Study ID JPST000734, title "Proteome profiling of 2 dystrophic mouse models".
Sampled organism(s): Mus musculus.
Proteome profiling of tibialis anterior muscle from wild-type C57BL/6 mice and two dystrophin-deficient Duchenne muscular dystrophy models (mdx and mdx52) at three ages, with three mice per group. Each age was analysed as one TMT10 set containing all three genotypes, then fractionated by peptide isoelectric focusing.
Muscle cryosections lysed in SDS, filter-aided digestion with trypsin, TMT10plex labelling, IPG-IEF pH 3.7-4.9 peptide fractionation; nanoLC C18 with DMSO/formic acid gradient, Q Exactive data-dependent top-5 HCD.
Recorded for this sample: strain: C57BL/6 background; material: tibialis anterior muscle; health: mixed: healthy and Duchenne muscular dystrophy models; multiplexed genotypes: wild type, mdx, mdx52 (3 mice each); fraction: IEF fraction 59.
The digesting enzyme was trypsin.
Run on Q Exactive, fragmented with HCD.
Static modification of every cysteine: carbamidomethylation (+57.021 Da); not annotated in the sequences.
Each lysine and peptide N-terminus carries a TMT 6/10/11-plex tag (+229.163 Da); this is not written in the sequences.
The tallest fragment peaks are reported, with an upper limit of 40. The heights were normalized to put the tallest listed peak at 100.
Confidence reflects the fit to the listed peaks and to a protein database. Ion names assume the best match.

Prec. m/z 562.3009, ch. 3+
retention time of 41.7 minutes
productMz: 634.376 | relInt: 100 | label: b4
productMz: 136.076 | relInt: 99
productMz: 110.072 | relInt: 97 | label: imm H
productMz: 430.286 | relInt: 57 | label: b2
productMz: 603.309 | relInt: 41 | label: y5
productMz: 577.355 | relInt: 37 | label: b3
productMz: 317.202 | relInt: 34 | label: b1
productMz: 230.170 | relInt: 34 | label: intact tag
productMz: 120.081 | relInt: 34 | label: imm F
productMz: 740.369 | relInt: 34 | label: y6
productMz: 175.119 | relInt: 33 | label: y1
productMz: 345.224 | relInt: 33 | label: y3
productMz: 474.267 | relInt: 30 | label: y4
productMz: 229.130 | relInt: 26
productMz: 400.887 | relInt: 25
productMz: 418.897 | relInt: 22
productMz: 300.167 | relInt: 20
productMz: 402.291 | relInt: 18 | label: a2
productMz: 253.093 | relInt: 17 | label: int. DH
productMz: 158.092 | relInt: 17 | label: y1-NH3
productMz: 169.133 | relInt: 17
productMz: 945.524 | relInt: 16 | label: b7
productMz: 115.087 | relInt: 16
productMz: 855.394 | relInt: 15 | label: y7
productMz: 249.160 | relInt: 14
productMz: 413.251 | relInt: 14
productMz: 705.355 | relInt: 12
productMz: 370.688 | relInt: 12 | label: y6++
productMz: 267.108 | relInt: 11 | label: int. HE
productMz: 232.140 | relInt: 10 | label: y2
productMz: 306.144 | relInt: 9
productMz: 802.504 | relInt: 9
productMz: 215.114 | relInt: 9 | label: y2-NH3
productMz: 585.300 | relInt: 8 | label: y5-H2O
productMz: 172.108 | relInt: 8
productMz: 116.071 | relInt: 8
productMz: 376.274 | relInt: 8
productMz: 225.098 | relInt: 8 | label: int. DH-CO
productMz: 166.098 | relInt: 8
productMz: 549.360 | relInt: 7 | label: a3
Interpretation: SLFGPVDHEELGR
ID confidence: 0.99
Lower-ranked matches: none
Modified residues: only the fixed ones
Formula: C72[13C]4H118N19[15N]O23
Calculated mass: 1683.8783 Da
Intensity explained: 69%
Backbone bonds with an ion: 11 of 12
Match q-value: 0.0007
Protein match: Cyclin-dependent kinase inhibitor 1C (Cdkn1c, P49919)
Protein's organism: Mus musculus
Order taken from the database: P5-V6